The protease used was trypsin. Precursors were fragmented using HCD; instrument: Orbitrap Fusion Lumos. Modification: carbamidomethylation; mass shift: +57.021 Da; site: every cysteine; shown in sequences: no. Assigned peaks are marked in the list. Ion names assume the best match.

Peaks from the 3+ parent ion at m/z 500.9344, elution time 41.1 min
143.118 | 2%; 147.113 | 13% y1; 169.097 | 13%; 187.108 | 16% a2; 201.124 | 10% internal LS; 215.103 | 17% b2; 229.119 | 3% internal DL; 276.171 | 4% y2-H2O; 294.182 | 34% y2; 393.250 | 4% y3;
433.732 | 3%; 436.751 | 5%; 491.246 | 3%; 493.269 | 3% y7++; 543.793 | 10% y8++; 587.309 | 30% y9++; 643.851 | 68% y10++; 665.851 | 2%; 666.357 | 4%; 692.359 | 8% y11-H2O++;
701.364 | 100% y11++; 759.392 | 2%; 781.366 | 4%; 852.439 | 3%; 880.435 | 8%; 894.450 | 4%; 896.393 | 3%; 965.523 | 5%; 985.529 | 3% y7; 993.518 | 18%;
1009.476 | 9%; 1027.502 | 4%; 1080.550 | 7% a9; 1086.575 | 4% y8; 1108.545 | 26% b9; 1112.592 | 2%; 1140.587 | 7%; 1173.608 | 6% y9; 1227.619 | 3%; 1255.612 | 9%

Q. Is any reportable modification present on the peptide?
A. No, there is none to report.

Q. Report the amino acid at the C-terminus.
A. That is lysine (K).

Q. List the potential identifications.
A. VDLSTYRCLVFK (99%)

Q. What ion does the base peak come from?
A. The peak at m/z 701.364 is the ion y11++, which here means the last 11 residues (DLSTYRCLVFK), charge 2+.